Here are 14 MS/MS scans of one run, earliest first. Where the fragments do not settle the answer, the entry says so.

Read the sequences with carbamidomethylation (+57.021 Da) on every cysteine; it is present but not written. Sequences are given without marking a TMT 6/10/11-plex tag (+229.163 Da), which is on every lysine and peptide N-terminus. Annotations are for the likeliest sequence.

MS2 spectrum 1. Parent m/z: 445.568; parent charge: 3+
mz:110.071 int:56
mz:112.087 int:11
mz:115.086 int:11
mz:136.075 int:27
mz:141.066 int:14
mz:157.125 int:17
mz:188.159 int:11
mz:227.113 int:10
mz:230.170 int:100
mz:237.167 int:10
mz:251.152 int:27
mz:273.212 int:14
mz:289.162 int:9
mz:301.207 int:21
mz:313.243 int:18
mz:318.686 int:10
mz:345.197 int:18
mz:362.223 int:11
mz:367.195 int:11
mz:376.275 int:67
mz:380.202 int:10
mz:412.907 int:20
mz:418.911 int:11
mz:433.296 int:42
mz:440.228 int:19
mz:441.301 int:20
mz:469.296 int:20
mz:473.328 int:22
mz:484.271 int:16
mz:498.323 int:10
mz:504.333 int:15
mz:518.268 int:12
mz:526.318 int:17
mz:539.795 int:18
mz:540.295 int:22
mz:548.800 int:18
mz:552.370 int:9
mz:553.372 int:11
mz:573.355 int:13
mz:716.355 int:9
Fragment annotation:
376.275  y1 +K
433.296  y2 +G
504.333  y3 +A
345.197  b1 +D
251.152  b2^2 +R
573.355  y4-H3PO4
484.271  b2-NH3
367.195  b4-H3PO4^2
412.907  precursor-H3PO4^3
112.087  R-NH3 immonium
136.075  Y immonium
230.170  tag ion
Sequence: DRYS[+79.9663]AGK (probable)
Mods: phosphorylation on S4
Taxon: Homo sapiens

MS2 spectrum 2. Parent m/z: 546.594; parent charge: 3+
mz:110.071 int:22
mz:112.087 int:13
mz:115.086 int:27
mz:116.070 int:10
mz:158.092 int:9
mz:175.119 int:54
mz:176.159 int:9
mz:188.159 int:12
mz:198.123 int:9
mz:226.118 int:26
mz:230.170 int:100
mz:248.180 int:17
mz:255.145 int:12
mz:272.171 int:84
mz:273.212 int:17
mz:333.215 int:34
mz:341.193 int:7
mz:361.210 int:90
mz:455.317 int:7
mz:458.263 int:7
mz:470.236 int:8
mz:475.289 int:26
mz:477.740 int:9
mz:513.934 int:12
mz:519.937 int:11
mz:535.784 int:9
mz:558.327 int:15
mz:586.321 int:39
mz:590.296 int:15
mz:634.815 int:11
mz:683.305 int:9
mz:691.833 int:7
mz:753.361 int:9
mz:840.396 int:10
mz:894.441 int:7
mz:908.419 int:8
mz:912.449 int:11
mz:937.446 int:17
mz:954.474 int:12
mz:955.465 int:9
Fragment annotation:
175.119  y1 +R
272.171  y2 +P
361.210  b1 +M
458.263  b2 +P
586.321  b3 +Q
535.784  b8^2
158.092  y1-NH3
255.145  y2-NH3
341.193  y3-H3PO4
470.236  y4-H3PO4
954.474  y9-H3PO4
477.740  y9-H3PO4^2
590.296  y11-H3PO4^2
634.815  b10-H3PO4^2
333.215  a1
558.327  a3
513.934  precursor-H3PO4^3
198.123  int(PQ-CO)
226.118  int(PQ)
112.087  R-NH3 immonium
230.170  tag ion
Sequence: MPQPSSGRES[+79.9663]PR (confident)
Mods: phosphorylation on S10
Taxon: Homo sapiens

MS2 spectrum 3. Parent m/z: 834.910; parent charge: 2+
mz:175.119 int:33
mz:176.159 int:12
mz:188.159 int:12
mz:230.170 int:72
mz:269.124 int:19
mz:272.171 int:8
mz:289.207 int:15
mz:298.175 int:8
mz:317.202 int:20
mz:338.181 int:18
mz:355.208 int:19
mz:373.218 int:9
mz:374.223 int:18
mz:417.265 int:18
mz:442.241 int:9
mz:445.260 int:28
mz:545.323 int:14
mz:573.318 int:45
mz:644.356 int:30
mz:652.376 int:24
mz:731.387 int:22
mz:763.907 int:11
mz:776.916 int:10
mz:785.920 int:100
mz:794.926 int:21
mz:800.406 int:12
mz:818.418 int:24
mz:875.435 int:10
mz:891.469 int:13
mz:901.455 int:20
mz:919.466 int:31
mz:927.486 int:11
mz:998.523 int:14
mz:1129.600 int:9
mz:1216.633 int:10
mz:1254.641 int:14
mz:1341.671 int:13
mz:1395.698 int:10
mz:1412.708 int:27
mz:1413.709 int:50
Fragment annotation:
175.119  y1 +R
317.202  b1 +S
374.223  b2 +G
445.260  b3 +A
573.318  b4 +Q
644.356  b5 +A
731.387  b6 +S
818.418  b7 +S
919.466  b8 +T
1129.600  b10 +PL
1216.633  b11 +S
355.208  y3-H3PO4
442.241  y4-H3PO4
652.376  y6-H3PO4
927.486  y9-H3PO4
1254.641  y13-H3PO4
800.406  b7-H2O
901.455  b8-H2O
289.207  a1
417.265  a3
545.323  a4
891.469  a8
785.920  precursor-H3PO4^2
298.175  int(PLS)
230.170  tag ion
Sequence: SGAQASSTPLSPT[+79.9663]R (possible) / SGAQASSTPLS[+79.9663]PTR (possible)
Positional isomers that this scan does not fully resolve.
Taxon: Homo sapiens

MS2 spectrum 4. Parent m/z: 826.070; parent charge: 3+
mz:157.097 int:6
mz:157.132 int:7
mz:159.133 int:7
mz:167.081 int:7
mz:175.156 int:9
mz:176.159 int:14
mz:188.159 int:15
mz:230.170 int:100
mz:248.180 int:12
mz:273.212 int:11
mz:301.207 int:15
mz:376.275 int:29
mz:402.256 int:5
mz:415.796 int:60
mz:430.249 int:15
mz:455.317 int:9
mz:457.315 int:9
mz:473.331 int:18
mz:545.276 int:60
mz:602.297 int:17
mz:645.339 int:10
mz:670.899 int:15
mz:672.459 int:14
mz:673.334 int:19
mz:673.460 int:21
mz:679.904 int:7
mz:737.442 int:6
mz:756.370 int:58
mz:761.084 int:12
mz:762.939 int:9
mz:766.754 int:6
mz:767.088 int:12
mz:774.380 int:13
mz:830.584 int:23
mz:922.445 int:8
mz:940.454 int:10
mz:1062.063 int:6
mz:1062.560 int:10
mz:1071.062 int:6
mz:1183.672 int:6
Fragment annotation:
376.275  y1 +K
830.584  y3 +PK
415.796  y3^2
301.207  b1 +A
430.249  b2 +E
545.276  b3 +D
602.297  b4 +G
673.334  b5 +A
774.380  b6 +T
457.315  y4-H3PO4^2
670.899  y8-H3PO4^2
756.370  b6-H2O
940.454  b8-H3PO4
273.212  a1
402.256  a2
645.339  a5
455.317  int(PK)
230.170  tag ion
Sequence: AEDGATPS[+79.9663]PSNET[+79.9663]PKK (possible) / AEDGAT[+79.9663]PSPSNET[+79.9663]PKK (unlikely)
Positional isomers that this scan does not fully resolve.
Taxon: Homo sapiens

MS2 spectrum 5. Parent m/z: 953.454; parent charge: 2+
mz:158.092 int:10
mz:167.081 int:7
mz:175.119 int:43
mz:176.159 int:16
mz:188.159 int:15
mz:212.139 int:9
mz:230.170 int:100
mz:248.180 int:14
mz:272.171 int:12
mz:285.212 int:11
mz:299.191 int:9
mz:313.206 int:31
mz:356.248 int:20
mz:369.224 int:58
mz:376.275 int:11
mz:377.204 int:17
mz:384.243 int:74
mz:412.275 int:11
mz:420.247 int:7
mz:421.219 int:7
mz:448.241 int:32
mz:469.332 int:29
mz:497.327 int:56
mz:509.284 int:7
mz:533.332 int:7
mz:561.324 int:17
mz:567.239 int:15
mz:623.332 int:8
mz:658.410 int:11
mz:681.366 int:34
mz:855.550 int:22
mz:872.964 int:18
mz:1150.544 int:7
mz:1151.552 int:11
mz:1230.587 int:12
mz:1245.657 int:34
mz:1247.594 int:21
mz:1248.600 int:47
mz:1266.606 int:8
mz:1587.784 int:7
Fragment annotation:
175.119  y1 +R
272.171  y2 +P
369.224  y3 +P
377.204  b1 +M[+15.9949]
448.241  b2 +A
561.324  b3 +L
158.092  y1-NH3
509.284  y5-H3PO4
681.366  y7-H3PO4
1150.544  y11-H3PO4
1247.594  y12-H3PO4
384.243  b2-CH4SO
497.327  b3-CH4SO
420.247  a2
533.332  a3
567.239  int(PPQED)
230.170  tag ion
Sequence: M[+15.9949]ALPPQEDATAS[+79.9663]PPR (probable)
Mods: oxidation on M1 and phosphorylation on S12
Taxon: Homo sapiens

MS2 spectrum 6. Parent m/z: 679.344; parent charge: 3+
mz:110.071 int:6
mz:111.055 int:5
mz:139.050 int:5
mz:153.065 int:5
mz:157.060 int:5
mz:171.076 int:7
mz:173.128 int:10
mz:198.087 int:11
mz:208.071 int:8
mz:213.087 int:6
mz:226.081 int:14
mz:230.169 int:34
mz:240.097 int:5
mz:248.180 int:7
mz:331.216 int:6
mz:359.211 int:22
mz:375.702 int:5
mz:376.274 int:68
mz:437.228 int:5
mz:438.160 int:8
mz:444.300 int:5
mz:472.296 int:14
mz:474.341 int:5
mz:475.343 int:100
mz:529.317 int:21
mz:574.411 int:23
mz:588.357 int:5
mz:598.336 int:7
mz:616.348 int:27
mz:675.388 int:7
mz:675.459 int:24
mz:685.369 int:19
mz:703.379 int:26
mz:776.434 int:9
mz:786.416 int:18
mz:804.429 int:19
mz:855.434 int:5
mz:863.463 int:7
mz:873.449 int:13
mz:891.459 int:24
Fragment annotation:
376.274  y1 +K
475.343  y2 +V
574.411  y3 +V
675.459  y4 +T
359.211  b1 +E
472.296  b2 +I
529.317  b3 +G
616.348  b4 +S
703.379  b5 +S
804.429  b6 +T
891.459  b7 +S
598.336  b4-H2O
685.369  b5-H2O
786.416  b6-H2O
873.449  b7-H2O
331.216  a1
444.300  a2
588.357  a4
675.388  a5
776.434  a6
863.463  a7
230.169  tag ion
Sequence: EIGSSTSSS[+79.9663]SETVVK (possible) / EIGSSTSSSS[+79.9663]ETVVK (unlikely) / EIGSSTSS[+79.9663]SSETVVK (unlikely) / EIGSSTS[+79.9663]SSSETVVK (unlikely)
Positional isomers that this scan does not fully resolve.
Taxon: Homo sapiens

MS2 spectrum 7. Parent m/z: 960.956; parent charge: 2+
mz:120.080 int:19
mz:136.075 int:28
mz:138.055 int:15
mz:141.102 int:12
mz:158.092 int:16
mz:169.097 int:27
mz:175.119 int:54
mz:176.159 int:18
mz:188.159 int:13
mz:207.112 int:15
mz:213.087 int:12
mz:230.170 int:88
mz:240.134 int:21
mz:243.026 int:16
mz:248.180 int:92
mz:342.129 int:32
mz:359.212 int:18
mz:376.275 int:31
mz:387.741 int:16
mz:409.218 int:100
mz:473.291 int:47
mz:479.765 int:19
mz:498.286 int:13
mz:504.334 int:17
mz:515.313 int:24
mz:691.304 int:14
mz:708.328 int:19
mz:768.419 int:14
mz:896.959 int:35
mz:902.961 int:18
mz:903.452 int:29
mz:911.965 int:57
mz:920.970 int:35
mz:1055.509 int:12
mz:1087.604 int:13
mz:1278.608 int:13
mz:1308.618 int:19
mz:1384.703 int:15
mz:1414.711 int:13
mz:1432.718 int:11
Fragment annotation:
175.119  y1 +R
409.218  y3 +SF
708.328  y6 +PSD
1055.509  y9 +AIY
359.212  b1 +E
515.313  b2 +R
158.092  y1-NH3
691.304  y6-NH3
1308.618  y12-H3PO4
498.286  b2-NH3
768.419  b5-H3PO4
1414.711  b11-H3PO4
911.965  precursor-H3PO4^2
120.080  F immonium
136.075  Y immonium
230.170  tag ion
Sequence: ERPSS[+79.9663]AIYPSDSFR (likely) / ERPS[+79.9663]SAIYPSDSFR (unlikely)
Positional isomers that this scan does not fully resolve.
Taxon: Homo sapiens

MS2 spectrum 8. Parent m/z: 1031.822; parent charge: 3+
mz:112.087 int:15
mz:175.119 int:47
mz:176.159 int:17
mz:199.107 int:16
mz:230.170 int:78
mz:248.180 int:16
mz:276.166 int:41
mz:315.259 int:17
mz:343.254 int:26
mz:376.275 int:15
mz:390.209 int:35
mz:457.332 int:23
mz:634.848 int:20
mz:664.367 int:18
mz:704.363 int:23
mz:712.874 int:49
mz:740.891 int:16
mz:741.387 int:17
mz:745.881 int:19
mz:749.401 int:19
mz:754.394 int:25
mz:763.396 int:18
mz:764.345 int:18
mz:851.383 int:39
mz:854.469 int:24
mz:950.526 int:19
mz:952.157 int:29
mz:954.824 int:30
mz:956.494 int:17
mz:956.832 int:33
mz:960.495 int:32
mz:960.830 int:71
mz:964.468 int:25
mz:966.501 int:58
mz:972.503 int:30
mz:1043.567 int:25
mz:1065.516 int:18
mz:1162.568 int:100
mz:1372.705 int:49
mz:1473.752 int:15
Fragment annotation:
175.119  y1 +R
276.166  y2 +T
390.209  y3 +N
764.345  y7
851.383  y8 +S
964.468  y9 +I
1065.516  y10 +T
1162.568  y11 +P
1372.705  y13 +PL
1473.752  y14 +T
343.254  b1 +L
1043.567  b7
634.848  b9-H3PO4^2
315.259  a1
112.087  R-NH3 immonium
230.170  tag ion
Sequence: LREQGTES[+79.9663]RSS[+79.9663]TPLPTISSSAENTR (unlikely) / LREQGTES[+79.9663]RSST[+79.9663]PLPTISSSAENTR (unlikely) / LREQGTESRS[+79.9663]S[+79.9663]TPLPTISSSAENTR (unlikely) / LREQGTES[+79.9663]RS[+79.9663]STPLPTISSSAENTR (unlikely)
Positional isomers that this scan does not fully resolve.

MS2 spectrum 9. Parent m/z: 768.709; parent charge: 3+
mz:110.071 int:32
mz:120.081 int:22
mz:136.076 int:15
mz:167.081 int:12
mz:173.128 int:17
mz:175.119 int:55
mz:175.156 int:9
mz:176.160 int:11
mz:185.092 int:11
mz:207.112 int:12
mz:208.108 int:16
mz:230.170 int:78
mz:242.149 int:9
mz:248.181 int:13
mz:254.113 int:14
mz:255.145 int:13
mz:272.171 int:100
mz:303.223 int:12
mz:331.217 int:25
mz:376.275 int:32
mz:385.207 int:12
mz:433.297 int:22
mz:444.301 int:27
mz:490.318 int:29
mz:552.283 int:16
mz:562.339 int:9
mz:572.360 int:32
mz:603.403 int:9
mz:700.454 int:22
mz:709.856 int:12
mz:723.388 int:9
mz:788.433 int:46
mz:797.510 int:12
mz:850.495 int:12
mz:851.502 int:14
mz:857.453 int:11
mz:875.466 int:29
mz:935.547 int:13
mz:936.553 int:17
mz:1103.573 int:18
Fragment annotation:
175.119  y1 +R
272.171  y2 +P
331.217  b1 +T
444.301  b2 +L
572.360  b3 +Q
788.433  b5 +TD
875.466  b6 +S
1103.573  b8 +ID
255.145  y2-NH3
552.283  y9-H3PO4^2
709.856  y12-H3PO4^2
857.453  b6-H2O
303.223  a1
242.149  int(LQ)
120.081  F immonium
230.170  tag ion
Sequence: TLQTDSIDSFETQRT[+79.9663]PR (probable) / TLQTDSIDSFET[+79.9663]QRTPR (unlikely) / TLQTDSIDS[+79.9663]FETQRTPR (unlikely)
Positional isomers that this scan does not fully resolve.
Mods: phosphorylation on T15
Taxon: Homo sapiens

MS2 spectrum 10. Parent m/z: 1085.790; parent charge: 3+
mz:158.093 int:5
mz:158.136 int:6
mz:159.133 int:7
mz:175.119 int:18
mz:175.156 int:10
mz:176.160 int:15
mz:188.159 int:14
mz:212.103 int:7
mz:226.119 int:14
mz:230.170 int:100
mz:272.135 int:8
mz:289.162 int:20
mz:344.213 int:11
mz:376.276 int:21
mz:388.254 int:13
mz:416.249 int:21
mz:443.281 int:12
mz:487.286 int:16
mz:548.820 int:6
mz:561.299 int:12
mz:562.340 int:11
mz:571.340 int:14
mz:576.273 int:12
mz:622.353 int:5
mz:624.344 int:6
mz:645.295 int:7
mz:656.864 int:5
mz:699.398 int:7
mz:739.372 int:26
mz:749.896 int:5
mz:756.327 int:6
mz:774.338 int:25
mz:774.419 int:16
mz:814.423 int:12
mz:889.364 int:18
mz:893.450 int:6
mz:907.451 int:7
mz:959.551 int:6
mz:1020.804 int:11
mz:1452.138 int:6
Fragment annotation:
175.119  y1 +R
289.162  y2 +N
576.273  y5 +GTE
416.249  b1 +W
487.286  b2 +A
624.344  b3 +H
739.372  b4 +D
548.820  b5^2 +K
622.353  b6^2 +F
158.093  y1-NH3
272.135  y2-NH3
645.295  y6-H3PO4
774.338  y7-H3PO4
889.364  y8-H3PO4
656.864  b7-H3PO4^2
749.896  b9-H3PO4^2
814.423  b10-H3PO4^2
907.451  b12-H3PO4^2
388.254  a1
230.170  tag ion
Sequence: WAHDKFS[+79.9663]GEEGEIEDDES[+79.9663]GTENR (probable)
Mods: phosphorylation on S7 and phosphorylation on S18
Taxon: Homo sapiens

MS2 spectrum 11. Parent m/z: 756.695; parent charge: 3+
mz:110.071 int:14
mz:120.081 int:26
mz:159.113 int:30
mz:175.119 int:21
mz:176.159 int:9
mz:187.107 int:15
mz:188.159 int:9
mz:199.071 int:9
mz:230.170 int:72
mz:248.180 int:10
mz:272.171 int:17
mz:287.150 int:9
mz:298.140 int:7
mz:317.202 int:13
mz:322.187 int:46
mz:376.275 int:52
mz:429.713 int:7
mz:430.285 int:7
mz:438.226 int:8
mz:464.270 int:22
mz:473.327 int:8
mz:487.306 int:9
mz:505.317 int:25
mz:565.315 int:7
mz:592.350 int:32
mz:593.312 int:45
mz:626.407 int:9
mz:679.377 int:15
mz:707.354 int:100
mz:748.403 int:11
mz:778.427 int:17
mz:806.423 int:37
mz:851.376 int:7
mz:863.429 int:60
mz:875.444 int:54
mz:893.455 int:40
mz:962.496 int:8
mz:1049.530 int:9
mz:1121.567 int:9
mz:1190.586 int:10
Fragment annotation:
376.275  y1 +K
505.317  y2 +E
592.350  y3 +S
679.377  y4 +S
317.202  b1 +S
464.270  b2 +F
593.312  b3 +E
707.354  b4 +N
806.423  b5 +V
893.455  b6 +S
1121.567  b8 +VE
487.306  y2-H2O
748.403  y5-H3PO4
863.429  y6-H3PO4
962.496  y7-H3PO4
1049.530  y8-H3PO4
875.444  b6-H2O
1190.586  b9-H2O
565.315  a3
778.427  a5
159.113  int(VS-CO)
187.107  int(VS)
120.081  F immonium
230.170  tag ion
Sequence: SFENVSVESVDS[+79.9663]SSEK (probable)
Mods: phosphorylation on S12
Taxon: Homo sapiens

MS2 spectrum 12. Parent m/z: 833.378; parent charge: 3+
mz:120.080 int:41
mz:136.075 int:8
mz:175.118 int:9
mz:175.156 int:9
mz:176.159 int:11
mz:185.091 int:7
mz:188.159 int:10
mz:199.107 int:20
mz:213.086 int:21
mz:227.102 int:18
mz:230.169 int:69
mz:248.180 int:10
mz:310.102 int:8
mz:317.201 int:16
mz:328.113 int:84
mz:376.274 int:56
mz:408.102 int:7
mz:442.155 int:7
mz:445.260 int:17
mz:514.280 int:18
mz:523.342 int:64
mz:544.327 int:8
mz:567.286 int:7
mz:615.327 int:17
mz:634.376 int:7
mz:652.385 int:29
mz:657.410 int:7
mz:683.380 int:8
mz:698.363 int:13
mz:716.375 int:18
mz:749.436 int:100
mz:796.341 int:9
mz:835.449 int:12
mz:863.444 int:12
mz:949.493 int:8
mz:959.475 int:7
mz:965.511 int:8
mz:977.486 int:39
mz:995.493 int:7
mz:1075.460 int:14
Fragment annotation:
376.274  y1 +K
523.342  y2 +F
652.385  y3 +E
749.436  y4 +P
965.511  y6 +SE
317.201  b1 +S
445.260  b2 +Q
1075.460  b7
634.376  y3-H2O
514.280  b3-H3PO4
615.327  b4-H3PO4
716.375  b5-H3PO4
796.341  b5-H2O
863.444  b6-H3PO4
977.486  b7-H3PO4
185.091  int(PD-CO)
199.107  int(EP-CO)
213.086  int(PD)
227.102  int(EP)
328.113  int(PDD)
442.155  int(NPDD)
120.080  F immonium
230.169  tag ion
Sequence: SQS[+79.9663]TTFNPDDMSEPEFK (likely) / SQST[+79.9663]TFNPDDMSEPEFK (unlikely) / SQSTT[+79.9663]FNPDDMSEPEFK (unlikely)
Positional isomers that this scan does not fully resolve.
Taxon: Homo sapiens

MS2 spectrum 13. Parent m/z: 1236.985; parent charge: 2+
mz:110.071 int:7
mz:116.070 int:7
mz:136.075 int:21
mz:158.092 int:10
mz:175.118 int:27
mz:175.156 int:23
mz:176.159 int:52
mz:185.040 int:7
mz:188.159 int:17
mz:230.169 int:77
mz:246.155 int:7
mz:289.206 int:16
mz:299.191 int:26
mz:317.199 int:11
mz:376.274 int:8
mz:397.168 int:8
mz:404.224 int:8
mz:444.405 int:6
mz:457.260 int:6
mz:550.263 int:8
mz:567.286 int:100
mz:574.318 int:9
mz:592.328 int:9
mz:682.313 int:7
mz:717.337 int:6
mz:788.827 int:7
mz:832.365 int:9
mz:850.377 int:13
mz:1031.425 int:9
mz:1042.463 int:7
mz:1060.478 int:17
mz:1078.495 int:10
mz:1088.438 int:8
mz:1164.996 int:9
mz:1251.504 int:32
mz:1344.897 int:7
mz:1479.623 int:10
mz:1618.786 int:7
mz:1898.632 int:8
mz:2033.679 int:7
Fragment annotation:
175.118  y1 +R
246.155  y2 +A
404.224  y4 +GT
567.286  y5 +Y
682.313  y6 +D
1031.425  y9 +MMS
1088.438  y10 +G
1251.504  y11 +Y
1479.623  y13 +LD
397.168  b1 +S[+79.9663]
158.092  y1-NH3
550.263  y5-NH3
788.827  y14-H2O^2
136.075  Y immonium
230.169  tag ion
Sequence: S[+79.9663]M[+15.9949]GYDDLDYGMMSDYGTAR (probable) / SM[+15.9949]GY[+79.9663]DDLDYGMMSDYGTAR (unlikely)
Positional isomers that this scan does not fully resolve.
Mods: phosphorylation on S1 and oxidation on M2
Taxon: Homo sapiens

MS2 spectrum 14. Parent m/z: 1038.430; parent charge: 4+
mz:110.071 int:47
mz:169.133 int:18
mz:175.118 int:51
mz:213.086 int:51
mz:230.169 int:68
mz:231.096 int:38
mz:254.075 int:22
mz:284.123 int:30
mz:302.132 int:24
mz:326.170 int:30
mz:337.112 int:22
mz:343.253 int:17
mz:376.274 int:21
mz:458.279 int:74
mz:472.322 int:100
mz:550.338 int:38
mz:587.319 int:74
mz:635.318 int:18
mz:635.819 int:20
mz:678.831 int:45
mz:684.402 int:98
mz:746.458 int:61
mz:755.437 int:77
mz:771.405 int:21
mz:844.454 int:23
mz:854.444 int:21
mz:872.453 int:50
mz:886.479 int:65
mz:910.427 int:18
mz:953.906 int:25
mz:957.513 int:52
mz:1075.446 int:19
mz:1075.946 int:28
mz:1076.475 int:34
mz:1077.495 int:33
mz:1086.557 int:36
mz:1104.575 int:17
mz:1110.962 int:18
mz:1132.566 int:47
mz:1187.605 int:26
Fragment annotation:
175.118  y1 +R
472.322  y4 +ILA
684.402  y6 +PD
755.437  y7 +A
886.479  y8 +M
957.513  y9 +A
1086.557  y10 +E
1187.605  y11 +T
343.253  b1 +I
458.279  b2 +D
587.319  b3 +E
771.405  b5 +PS
872.453  b6 +T
1132.566  b8 +PY
635.318  b9^2 +H
678.831  b10^2 +S
1075.446  b17^2
1110.962  b18^2 +A
854.444  b6-H2O
844.454  a6
1104.575  a8
213.086  int(PD)
231.096  int(TE)
284.123  int(APD)
302.132  int(EAT)
326.170  int(PDI)
110.071  H immonium
230.169  tag ion
635.819  b9^2 isotope
1075.946  b17^2 isotope
Sequence: IDEPSTPYHSMMGDDEDACSDT[+79.9663]EATEAMAPDILAR (possible) / IDEPSTPYHSMMGDDEDACS[+79.9663]DTEATEAMAPDILAR (possible)
Positional isomers that this scan does not fully resolve.
Taxon: Homo sapiens

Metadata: The sample was sourced from Homo sapiens. Experimental condition: strain: KKU-213; material: biliary tract cancer cells; extract: IMAC phosphopeptide enrichment. Enzyme: trypsin. Spectra from Q Exactive.